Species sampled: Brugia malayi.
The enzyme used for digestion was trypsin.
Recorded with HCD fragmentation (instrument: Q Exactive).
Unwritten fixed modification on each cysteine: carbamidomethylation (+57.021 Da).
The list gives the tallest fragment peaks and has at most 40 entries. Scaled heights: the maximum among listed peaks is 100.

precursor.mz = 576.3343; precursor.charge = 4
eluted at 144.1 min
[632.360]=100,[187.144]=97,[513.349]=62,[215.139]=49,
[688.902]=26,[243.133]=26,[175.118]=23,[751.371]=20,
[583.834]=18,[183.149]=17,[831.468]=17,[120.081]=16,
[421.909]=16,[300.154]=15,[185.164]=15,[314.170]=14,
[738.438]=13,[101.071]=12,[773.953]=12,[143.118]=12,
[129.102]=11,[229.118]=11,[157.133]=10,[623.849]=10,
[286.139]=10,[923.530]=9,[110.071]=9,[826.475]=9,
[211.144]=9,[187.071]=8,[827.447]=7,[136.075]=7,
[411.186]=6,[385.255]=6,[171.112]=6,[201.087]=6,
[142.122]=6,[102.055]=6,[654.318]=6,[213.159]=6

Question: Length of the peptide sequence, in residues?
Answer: The peptide has 21 residues.

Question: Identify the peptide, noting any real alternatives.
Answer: TLLEALDAVIPPSRPTDKPLR, 99%

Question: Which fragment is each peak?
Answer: y1 = 175.12; y3 = 385.26; y4 = 513.35; y7 = 826.48; y10^2+ = 583.83; y11^2+ = 632.36; y11^3+ = 421.91; y12^2+ = 688.90; y13^2+ = 738.44; y14^2+ = 773.95; y15^2+ = 831.47; y17^2+ = 923.53; b2 = 215.14; b8 = 827.45; y11-NH3^2+ = 623.85; a2 = 187.14; int AV-CO = 143.12; int AV = 171.11; int IP-CO = 183.15; int VI-CO = 185.16; int DA = 187.07; int EA = 201.09; int IP = 211.14; int VI = 213.16; int LD = 229.12; int LE = 243.13; int DAV = 286.14; int ALD = 300.15; int LEA = 314.17; int PSRPTD = 654.32; immonium E = 102.06

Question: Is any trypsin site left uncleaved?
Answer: None present.

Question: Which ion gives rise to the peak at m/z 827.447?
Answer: m/z 827.447, ion b8, the first 8 residues (TLLEALDA), charge 1+.

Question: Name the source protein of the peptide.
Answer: Elongation factor 1-alpha (Bm5195, A0A1I9G191), residues 227 to 247.

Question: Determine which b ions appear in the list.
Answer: b2 and b8.